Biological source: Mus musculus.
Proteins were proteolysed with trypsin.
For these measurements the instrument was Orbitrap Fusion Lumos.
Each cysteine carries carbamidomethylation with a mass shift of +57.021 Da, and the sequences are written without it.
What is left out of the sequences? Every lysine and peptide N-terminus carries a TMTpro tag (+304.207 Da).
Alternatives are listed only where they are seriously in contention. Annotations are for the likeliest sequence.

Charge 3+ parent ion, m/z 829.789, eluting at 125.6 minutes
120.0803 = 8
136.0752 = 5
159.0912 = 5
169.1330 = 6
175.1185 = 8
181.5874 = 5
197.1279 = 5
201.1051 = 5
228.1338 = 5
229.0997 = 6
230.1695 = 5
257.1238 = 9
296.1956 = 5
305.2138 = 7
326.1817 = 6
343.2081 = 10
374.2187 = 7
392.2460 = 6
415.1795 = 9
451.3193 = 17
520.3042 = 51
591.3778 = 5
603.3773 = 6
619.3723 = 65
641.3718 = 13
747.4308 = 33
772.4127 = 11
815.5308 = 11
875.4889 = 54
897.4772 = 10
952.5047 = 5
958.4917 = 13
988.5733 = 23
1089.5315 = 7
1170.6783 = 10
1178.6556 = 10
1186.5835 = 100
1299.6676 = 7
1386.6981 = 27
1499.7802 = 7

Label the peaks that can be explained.
  175.1185 y1 +R
  343.2081 y3 +PA
  641.3718 y6 +GLQ
  772.4127 y7 +M
  958.4917 y8 +W
  1089.5315 y9 +M
  1186.5835 y10 +P
  1299.6676 y11 +L
  1386.6981 y12 +S
  1499.7802 y13 +I
  392.2460 b1 +S
  520.3042 b2 +Q
  619.3723 b3 +V
  747.4308 b4 +Q
  875.4889 b5 +Q
  988.5733 b6 +L
  326.1817 y3-NH3
  1170.6783 b8-H2O
  591.3778 a3
  201.1051 int. PM-CO
  228.1338 int. QV
  229.0997 int. PM
  257.1238 int. QQ
  415.1795 int. PMW
  159.0912 W immonium
  305.2138 intact tag

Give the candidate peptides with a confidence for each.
{"SQVQQLISLPMWMGLQPAR": "almost certain"}

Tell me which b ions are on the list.
b1, b2, b3, b4, b5 and b6.

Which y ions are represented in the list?
y1, y3, y6, y7, y8, y9, y10, y11, y12 and y13.